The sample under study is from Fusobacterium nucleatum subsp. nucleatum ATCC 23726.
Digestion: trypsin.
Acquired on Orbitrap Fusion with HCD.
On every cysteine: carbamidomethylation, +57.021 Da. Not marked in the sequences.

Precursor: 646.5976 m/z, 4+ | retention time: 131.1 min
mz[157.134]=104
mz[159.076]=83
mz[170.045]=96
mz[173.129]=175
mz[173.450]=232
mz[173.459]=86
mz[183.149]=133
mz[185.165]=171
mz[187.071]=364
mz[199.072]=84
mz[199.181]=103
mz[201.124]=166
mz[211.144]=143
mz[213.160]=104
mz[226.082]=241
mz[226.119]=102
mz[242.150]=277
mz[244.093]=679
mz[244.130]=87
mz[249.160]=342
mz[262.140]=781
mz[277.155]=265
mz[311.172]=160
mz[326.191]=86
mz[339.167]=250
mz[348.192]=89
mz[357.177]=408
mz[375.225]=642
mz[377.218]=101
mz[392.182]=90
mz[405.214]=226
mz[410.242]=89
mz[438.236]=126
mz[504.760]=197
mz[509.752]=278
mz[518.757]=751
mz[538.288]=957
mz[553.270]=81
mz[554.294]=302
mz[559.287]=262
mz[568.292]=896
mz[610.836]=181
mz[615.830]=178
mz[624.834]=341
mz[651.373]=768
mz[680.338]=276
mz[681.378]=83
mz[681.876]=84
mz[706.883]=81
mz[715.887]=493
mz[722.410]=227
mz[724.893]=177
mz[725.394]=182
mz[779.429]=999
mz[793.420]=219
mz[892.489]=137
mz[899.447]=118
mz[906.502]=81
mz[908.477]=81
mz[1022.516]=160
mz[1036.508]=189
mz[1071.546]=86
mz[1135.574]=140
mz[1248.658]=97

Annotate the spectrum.
y2 at 262.14 | y3 at 375.23 | y4 at 538.29 | y5 at 651.37 | y5++ at 326.19 | y6 at 722.41 | y7 at 779.43 | y8 at 908.48 | y10 at 1022.52 | b2 at 244.09 | b3 at 357.18 | b8 at 899.45 | b9 at 1036.51 | b9++ at 518.76 | b10 at 1135.57 | b10++ at 568.29 | b11 at 1248.66 | b11++ at 624.83 | b12++ at 681.38 | b13++ at 724.89 | y2-H2O at 244.13 | b2-H2O at 226.08 | b3-H2O at 339.17 | b4-H2O at 438.24 | b9-H2O++ at 509.75 | b10-H2O++ at 559.29 | b11-H2O++ at 615.83 | b13-H2O++ at 715.89 | int. GE-CO at 159.08 | int. IS-CO at 173.13 | int. LV-CO at 185.17 | int. GE at 187.07 | int. IS at 201.12 | int. LV at 213.16 | int. GAL at 242.15 | int. LY-CO at 249.16 | int. LY at 277.16 | int. ALY at 348.19 | int. YID at 392.18 | int. GALY at 405.21 | b12++ isotope at 681.88 | b13++ isotope at 725.39

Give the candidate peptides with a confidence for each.
ENLVDKAEHVIISLGGEGALYIDK
Assignment confidence: 0.99